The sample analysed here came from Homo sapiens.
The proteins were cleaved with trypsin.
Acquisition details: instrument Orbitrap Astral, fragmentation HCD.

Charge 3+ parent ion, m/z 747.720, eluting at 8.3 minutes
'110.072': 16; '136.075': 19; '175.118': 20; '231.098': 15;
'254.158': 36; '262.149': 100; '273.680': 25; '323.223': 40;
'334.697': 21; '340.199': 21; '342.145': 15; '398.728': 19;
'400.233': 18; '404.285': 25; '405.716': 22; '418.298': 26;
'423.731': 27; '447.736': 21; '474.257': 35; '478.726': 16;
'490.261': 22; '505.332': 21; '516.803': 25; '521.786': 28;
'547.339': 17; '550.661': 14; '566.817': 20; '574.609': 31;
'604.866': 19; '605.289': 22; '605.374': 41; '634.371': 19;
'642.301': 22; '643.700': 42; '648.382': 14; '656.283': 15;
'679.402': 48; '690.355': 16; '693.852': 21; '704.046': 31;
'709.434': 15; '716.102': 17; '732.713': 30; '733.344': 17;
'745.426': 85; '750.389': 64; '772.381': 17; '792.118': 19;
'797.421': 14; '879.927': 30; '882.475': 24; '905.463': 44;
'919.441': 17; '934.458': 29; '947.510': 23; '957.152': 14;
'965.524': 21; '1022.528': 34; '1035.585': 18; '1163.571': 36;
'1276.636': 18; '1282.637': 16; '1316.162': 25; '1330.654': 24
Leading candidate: [TMTpro]-LSSSQGTIETSLQDIDSR
Match probability: 99%
Calculated mass: 2240.1457 Da; Cleavages seen: 10 of 17; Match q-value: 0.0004; Source protein: Serine/threonine-protein kinase TBK1 (TBK1, Q9UHD2); Species: Homo sapiens; Observed mass: 2240.138 Da; Order taken from the database: Q5-T7, E9-L12, I15-D16
Annotated peaks:
y1 175.118
y2 262.149
b1 418.298
y4 490.261
b2 505.332
y5 605.289
b4 679.402
y6 733.344
b7-H2O 947.510
b7 965.524
y10 1163.571
y11 1276.636